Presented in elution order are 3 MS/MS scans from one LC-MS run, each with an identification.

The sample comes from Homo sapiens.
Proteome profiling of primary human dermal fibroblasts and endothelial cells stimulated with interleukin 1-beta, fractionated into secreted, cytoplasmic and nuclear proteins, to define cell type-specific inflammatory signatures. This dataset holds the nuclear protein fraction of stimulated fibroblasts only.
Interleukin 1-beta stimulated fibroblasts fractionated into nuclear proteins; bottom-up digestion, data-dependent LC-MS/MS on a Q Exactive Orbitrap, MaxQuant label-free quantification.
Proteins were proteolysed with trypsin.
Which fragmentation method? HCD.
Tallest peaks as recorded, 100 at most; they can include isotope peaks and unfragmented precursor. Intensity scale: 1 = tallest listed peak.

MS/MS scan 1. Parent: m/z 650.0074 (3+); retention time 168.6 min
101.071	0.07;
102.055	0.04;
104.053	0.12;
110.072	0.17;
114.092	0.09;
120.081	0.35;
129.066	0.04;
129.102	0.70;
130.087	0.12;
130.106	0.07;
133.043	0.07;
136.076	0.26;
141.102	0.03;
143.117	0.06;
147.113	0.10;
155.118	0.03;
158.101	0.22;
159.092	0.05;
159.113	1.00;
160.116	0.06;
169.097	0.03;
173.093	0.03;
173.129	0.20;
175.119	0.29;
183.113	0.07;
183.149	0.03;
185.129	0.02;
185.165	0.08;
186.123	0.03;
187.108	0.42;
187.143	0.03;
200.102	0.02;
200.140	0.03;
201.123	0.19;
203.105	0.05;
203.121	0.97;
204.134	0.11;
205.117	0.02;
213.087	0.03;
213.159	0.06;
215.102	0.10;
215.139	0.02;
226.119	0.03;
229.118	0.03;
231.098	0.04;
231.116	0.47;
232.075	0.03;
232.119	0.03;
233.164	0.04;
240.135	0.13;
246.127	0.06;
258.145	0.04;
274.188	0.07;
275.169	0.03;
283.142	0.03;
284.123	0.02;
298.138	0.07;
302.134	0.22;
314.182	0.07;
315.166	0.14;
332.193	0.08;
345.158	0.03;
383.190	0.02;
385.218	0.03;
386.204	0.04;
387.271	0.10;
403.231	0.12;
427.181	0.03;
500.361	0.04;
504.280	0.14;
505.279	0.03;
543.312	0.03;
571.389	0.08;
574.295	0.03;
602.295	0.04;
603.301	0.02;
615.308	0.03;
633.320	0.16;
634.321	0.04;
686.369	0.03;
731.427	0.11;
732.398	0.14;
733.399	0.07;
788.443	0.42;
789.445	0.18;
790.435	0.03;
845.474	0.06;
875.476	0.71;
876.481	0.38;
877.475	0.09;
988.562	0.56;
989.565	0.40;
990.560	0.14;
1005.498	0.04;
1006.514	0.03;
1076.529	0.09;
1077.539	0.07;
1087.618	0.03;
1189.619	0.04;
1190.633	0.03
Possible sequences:
1. SVDVTEKLAC[+57.0215]IVETAQGK - 0.99
Fragment annotation:
101.071  imm Q
102.055  imm E
129.102  y1-H2O
130.087  y1-NH3
130.106  y1-H2O isotope
133.043  imm C(cam)
147.113  y1
159.113  a2
160.116  a2 isotope
169.097  b2-H2O
186.123  y2-H2O
187.108  b2
204.134  y2
284.123  b3-H2O
302.134  b3
314.182  y3-H2O
315.166  y3-NH3
332.193  y3
345.158  LAC[+57.0215] internal
383.190  b4-H2O
385.218  y4-H2O
386.204  y4-NH3
403.231  y4
504.280  y5
505.279  y5 isotope
615.308  y6-H2O
633.320  y6
634.321  y6 isotope
732.398  y7
733.399  y7 isotope
845.474  y8
1005.498  y9
1076.529  y10
1077.539  y10 isotope
1189.619  y11

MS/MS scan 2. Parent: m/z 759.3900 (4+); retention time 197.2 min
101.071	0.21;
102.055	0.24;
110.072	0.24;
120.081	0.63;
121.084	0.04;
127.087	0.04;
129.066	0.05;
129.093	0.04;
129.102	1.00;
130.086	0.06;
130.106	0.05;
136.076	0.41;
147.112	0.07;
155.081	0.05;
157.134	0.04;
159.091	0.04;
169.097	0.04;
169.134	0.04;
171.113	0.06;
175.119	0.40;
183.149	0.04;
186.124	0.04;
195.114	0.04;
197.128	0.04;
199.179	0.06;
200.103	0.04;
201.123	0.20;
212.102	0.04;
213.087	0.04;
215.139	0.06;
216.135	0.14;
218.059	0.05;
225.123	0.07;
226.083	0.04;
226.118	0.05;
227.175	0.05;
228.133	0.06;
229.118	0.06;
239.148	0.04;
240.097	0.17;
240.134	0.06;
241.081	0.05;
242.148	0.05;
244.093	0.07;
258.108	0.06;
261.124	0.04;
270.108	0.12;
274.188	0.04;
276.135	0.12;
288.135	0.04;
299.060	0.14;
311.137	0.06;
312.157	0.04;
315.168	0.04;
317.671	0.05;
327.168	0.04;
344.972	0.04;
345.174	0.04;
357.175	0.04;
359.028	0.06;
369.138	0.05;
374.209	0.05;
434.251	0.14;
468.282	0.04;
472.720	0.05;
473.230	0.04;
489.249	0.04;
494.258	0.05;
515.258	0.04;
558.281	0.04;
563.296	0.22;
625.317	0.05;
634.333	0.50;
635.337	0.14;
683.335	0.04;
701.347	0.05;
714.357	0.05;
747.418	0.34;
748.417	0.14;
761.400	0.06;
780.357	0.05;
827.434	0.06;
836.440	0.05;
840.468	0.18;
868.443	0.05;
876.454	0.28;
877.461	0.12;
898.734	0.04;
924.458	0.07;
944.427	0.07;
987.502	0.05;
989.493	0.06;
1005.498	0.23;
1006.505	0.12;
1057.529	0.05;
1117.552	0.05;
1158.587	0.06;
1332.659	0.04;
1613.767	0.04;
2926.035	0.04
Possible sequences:
1. SKEQEVNELLQKFQQAQEELAEMKR isolated at M+1 - 0.90
Fragment annotation:
101.071  imm Q
102.055  imm E
120.081  imm F
121.084  imm F isotope
175.119  y1
216.135  b2
317.671  y5²⁺
327.168  b3-H2O
345.174  b3
357.175  QEV internal
374.209  y6²⁺
434.251  y3
472.720  b8²⁺
473.230  b4
494.258  y8-H2O²⁺
558.281  y9-H2O²⁺
563.296  y4
634.333  y5
635.337  y5 isotope
683.335  b6-H2O
701.347  b6
747.418  y6
748.417  y6 isotope
868.443  y14²⁺
876.454  y7
877.461  y7 isotope
944.427  b8
987.502  y8-H2O
1005.498  y8
1006.505  y8 isotope
1057.529  b9
1158.587  y19-NH3²⁺
1332.659  y11

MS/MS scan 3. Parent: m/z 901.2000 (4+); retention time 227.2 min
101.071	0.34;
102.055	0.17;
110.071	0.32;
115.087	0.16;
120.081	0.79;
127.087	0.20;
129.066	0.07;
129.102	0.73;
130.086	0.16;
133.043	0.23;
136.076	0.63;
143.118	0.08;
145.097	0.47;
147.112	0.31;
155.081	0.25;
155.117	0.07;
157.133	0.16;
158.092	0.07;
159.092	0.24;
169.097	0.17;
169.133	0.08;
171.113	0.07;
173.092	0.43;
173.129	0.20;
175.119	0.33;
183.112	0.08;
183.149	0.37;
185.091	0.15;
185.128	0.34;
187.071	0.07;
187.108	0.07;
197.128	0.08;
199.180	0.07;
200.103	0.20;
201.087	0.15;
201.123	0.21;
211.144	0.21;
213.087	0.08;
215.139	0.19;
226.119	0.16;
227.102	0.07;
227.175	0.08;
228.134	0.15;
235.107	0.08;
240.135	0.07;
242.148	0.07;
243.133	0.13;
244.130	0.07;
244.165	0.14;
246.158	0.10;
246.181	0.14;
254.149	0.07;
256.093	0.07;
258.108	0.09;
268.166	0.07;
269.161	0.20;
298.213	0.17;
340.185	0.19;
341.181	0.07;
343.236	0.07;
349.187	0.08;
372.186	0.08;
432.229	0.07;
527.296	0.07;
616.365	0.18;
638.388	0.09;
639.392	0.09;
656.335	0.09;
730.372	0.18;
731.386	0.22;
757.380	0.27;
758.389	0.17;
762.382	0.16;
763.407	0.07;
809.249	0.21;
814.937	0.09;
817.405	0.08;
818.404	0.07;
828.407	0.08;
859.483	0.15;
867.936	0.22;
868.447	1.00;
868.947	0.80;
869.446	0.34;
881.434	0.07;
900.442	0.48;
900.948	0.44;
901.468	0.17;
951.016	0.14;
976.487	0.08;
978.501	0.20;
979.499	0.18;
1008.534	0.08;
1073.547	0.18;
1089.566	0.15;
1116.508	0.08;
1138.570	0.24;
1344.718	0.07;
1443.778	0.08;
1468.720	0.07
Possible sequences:
1. TAAQKAQEAC[+57.0215]GPLEMDSALSVVQ[+0.9840]NLEKDLQEVK - 0.90
2. TAAQKAQEAC[+57.0215]GPLEMDSALSVVQN[+0.9840]LEKDLQEVK - 0.10
These differ only in where the modification sits.
Fragment annotation (first sequence):
101.071  imm Q
102.055  imm E
129.102  y1-H2O
130.086  y1-NH3
133.043  imm C(cam)
145.097  a2
147.112  y1
155.081  b2-H2O
173.092  b2
226.119  b3-H2O
244.130  b3
246.181  y2
268.166  GPL internal
340.185  PLE internal
341.181  b7-H2O²⁺
372.186  b4
616.365  y5
731.386  y6
763.407  y13-NH3²⁺
828.407  b8
859.483  y7
881.434  b9-H2O
951.016  y17²⁺
1008.534  y18²⁺
1116.508  b11
1138.570  y20²⁺
1344.718  y11
1443.778  y12